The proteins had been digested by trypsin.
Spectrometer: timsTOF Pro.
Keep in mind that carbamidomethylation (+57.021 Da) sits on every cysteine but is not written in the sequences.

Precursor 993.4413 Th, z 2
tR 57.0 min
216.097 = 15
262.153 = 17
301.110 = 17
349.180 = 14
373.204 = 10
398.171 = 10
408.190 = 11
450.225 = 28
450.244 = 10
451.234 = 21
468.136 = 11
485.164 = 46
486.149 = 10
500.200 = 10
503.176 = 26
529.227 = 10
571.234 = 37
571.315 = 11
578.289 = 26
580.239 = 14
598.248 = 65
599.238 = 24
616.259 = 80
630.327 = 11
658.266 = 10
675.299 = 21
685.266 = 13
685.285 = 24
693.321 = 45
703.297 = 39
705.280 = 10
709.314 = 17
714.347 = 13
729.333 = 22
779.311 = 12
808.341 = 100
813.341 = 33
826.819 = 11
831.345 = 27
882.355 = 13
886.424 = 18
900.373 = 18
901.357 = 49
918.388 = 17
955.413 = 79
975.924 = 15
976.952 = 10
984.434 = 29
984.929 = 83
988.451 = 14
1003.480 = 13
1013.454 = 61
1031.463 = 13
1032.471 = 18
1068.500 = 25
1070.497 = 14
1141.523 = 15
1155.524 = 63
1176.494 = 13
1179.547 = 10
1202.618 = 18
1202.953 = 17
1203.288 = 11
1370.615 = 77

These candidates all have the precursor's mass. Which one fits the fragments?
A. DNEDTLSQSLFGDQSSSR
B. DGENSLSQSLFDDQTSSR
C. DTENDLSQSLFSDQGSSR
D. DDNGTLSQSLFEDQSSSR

B, peptide DGENSLSQSLFDDQTSSR. Match counts for b and y ions: 2 for A, 16 for B, 2 for C and 13 for D.

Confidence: confident, 99%
Explained peaks:
y7: 808.341
p-NH3^2: 984.929
b6: 616.259
y8: 955.413
y12: 1370.615
b6-H2O: 598.248
y10: 1155.524
b10-H2O: 1013.454
b9-NH3: 901.357
b5-H2O: 485.164
y6: 693.321
b7: 703.297
b8-H2O: 813.341
p-H2O^2: 984.434
y4: 450.225
b8: 831.345
y5: 578.289
b5: 503.176
y9: 1068.500
b6-NH3: 599.238
b7-H2O: 685.285
y6-H2O: 675.299
b9-H2O: 900.373
y2: 262.153
b9: 918.388
int SQ: 216.097
y3: 349.180
b10: 1031.463
b5-NH3: 486.149